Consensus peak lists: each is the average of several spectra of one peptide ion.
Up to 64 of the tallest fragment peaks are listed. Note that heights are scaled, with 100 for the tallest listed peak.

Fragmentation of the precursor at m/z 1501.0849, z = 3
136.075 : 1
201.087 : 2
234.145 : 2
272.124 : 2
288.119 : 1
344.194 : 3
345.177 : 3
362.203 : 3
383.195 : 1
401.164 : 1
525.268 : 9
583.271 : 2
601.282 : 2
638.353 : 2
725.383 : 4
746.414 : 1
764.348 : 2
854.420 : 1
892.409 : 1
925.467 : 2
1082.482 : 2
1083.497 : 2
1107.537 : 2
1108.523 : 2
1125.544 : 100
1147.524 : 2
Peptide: LSMDNNRSLDLDSIIAEVKAQYEDIAQKSKAEAESLYQSK [0.60]
Peaks accounted for:
136.075 : 1 "imm(Y)"
201.087 : 2 "int. AE"
234.145 : 2 "y2"
272.124 : 2 "int. AEA"
288.119 : 1 "int. AES"
344.194 : 3 "y3-H2O"
345.177 : 3 "y3-NH3"
362.203 : 3 "y3"
383.195 : 1 "n/a"
401.164 : 1 "int. AEAE"
525.268 : 9 "y4"
583.271 : 2 "n/a"
601.282 : 2 "n/a"
638.353 : 2 "y5"
725.383 : 4 "y6"
746.414 : 1 "n/a"
764.348 : 2 "n/a"
854.420 : 1 "y7"
892.409 : 1 "n/a"
925.467 : 2 "y8"
1082.482 : 2 "n/a"
1083.497 : 2 "n/a"
1107.537 : 2 "y10-H2O"
1108.523 : 2 "y10-NH3"
1125.544 : 100 "y10"
1147.524 : 2 "n/a"

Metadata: Sample source (organism): Homo sapiens. Fragmentation technique: HCD.